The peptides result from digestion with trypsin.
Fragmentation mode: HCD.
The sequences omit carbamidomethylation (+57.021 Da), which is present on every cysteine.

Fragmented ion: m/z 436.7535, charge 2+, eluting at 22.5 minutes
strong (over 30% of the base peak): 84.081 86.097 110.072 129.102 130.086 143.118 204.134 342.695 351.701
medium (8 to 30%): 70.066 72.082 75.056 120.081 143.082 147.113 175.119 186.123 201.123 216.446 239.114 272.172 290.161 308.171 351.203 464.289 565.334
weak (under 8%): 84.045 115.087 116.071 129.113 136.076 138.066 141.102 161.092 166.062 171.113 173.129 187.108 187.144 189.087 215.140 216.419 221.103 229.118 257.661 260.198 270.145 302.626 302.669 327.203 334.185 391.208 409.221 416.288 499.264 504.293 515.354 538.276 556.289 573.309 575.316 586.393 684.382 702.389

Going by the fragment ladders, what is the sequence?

The 2+ precursor ion, m/z 436.7535, has neutral mass 871.492 Da.

y ladder, read from the C-terminal end, beginning with water plus a proton (19.018):
y1 147.113: +128.095 = K
y2 204.134: +57.021 = G
y3 351.203: +147.069 = F
y4 464.289: +113.086 = L/I
y5 565.334: +101.045 = T
y6 702.389: +137.055 = H
Interval from the last y ion to the full peptide (MH+): 170.11 = maybe A + V, or G + L/I; order not shown

b ions in order from the N-terminus, measured from a proton (1.007):
b2 171.113: +170.106 = maybe A + V, or G + L/I; order not shown
b3 308.171: +137.058 = H
b4 409.221: +101.050 = T

Sequence with mass gaps: {170.106}HTLFGK. Leu and Ile weigh the same, so both are written L.

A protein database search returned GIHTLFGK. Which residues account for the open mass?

170.106: GI, 170.106 by calculation
Its calculated mass is 871.492 Da, and the precursor gives 871.492.

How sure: 0.99
Assigned peaks: 84.081: K-NH3 immonium; 86.097: L/I immonium; 110.072: H immonium; 120.081: F immonium; 129.102: y1-H2O; 130.086: y1-NH3; 143.118: a2; 147.113: y1; 171.113: b2; 186.123: y2-H2O; 187.108: y2-NH3; 187.144: int(TL-CO); 204.134: y2; 215.140: int(TL); 221.103: int(HT-H2O); 239.114: int(HT); 290.161: b3-H2O; 308.171: b3; 342.695: y6-H2O²⁺; 351.203: y3; 351.701: y6²⁺; 391.208: b4-H2O; 409.221: b4; 464.289: y4; 499.264: int(HTLF); 504.293: b5-H2O; 565.334: y5; 684.382: y6-H2O; 702.389: y6